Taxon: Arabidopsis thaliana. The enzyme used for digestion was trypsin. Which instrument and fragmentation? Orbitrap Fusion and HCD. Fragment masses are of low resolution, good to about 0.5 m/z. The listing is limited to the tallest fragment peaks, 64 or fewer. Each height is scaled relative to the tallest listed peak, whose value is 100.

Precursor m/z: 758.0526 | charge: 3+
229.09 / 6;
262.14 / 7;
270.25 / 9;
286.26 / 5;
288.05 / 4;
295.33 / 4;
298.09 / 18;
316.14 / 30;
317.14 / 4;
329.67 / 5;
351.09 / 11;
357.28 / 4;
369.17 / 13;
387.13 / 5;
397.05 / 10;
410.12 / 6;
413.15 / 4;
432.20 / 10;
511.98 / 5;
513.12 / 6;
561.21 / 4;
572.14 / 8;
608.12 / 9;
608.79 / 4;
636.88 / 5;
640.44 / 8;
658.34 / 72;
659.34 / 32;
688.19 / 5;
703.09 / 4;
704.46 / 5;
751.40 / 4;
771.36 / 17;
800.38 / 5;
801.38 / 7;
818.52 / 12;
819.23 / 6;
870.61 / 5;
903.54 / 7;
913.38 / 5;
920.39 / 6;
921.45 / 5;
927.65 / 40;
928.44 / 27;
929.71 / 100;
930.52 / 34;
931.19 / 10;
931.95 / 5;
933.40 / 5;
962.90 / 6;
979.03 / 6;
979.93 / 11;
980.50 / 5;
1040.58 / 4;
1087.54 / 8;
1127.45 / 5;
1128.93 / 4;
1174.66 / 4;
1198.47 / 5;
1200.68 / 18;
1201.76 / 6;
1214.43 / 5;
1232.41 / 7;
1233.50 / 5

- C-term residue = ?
  It is lysine (K).

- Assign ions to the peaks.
  262.14 y2
288.05 a3
298.09 b3-H2O
316.14 b3
329.67 y6++
357.28 y3-H2O
432.20 y4
561.21 y5
608.12 b11-H2O++ or b11-NH3++
658.34 y6
659.34 y6 13C
751.40 b14++
771.36 y7
870.61 y8
927.65 y9
929.71 y17++
979.03 y18++
1040.58 y10

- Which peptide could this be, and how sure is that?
  1. EGEVPYREGQSIGVIPEGIDK (confidence 0.99)

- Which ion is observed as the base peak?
  m/z 929.71: y17++, the last 17 residues (PYREGQSIGVIPEGIDK), charge 2+.

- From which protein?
  Ferredoxin--NADP reductase, leaf isozyme 1, chloroplastic (LFNR1, Q9FKW6), residues 111 to 131; number of other genes with the same peptide: 3.